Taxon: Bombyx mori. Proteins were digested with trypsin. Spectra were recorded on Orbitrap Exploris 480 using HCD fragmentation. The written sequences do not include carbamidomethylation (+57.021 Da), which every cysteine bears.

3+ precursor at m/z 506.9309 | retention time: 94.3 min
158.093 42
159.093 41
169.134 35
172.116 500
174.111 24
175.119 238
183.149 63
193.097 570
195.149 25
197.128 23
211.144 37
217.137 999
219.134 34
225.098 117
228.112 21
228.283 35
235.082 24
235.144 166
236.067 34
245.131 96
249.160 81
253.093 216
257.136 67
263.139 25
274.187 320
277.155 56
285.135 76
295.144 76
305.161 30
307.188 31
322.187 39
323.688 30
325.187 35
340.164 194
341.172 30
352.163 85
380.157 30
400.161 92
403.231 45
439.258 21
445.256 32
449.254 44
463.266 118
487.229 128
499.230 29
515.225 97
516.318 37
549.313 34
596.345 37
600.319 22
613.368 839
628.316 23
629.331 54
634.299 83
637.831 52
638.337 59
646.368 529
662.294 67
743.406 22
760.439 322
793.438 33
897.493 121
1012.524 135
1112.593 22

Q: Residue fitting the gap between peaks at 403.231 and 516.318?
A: The separation is 113.087, consistent with leucine or isoleucine (L/I) at residue mass 113.084.

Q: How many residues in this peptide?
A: A total of 12 residues.

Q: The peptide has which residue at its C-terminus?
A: Arginine, R.

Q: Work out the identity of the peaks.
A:
175.119 → y1
274.187 → y2
403.231 → y3
516.318 → y4
613.368 → y5
307.188 → y5++
760.439 → y6
897.493 → y7
449.254 → y7++
1012.524 → y8
637.831 → y10++
245.131 → b2
158.093 → y1-NH3
596.345 → y5-NH3
743.406 → y6-NH3
217.137 → a2
183.149 → internal PI-CO
211.144 → internal PI
225.098 → internal DH-CO
235.144 → internal YV-CO
249.160 → internal IY-CO
253.093 → internal DH
263.139 → internal YV
277.155 → internal IY
285.135 → internal HF
352.163 → internal VDH
400.161 → internal DHF
439.258 → internal PIEV
499.230 → internal VDHF
515.225 → internal YVDH
638.337 → y10++ M+1

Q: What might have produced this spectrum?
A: MIYVDHFPIEVR 0.99

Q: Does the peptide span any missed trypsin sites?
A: There are none.

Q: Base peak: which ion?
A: It is a2 at m/z 217.137: the first 2 residues (MI), charge 1+, minus CO.

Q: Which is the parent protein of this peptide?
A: Signal transducer and activator of transcription (100302627, A0A8R2QX78), residues 20 to 31; it is shared, with other genes numbering 1.

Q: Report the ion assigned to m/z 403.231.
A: Assignment for m/z 403.231: y3, i.e. the last 3 residues (EVR), charge 1+.